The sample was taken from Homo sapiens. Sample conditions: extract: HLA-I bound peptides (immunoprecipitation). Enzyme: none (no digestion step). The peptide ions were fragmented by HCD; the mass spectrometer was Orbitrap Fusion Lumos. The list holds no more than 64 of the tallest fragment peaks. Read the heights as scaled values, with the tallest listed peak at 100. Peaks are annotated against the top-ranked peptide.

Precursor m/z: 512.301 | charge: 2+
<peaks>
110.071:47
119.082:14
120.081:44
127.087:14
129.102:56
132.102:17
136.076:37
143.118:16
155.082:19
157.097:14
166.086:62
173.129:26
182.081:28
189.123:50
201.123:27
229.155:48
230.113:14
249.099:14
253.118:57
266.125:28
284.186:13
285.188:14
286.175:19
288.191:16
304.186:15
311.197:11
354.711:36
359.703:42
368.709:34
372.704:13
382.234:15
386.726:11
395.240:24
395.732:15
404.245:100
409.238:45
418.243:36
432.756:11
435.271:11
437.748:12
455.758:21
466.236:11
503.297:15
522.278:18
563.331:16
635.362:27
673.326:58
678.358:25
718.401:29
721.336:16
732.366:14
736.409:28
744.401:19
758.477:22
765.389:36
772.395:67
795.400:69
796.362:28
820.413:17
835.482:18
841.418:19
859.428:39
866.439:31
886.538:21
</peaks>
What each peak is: [(132.10, "y1 +L"), (189.12, "y2 +G"), (288.19, "y3 +V"), (758.48, "y7"), (886.54, "y8 +Q"), (266.13, "b2 +HQ"), (522.28, "b4 +KQ"), (635.36, "b5 +L"), (736.41, "b6 +T"), (368.71, "b6²⁺"), (835.48, "b7 +V"), (418.24, "b7²⁺"), (249.10, "b2-NH3"), (718.40, "b6-H2O"), (359.70, "b6-H2O²⁺"), (409.24, "b7-H2O²⁺"), (437.75, "b8-H2O²⁺"), (503.30, "precursor-H2O²⁺"), (110.07, "H immonium")]
Leading candidate: HQKQLTVGL [0.99]
PTMs: none
Calculated mass: 1022.5873 Da
Intensity explained: 29%
Bond coverage: 7 of 8
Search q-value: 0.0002
Protein match: Phosphorylase b kinase regulatory subunit alpha, liver isoform (PHKA2, P46019)
Protein positions: 847-855
Species: Homo sapiens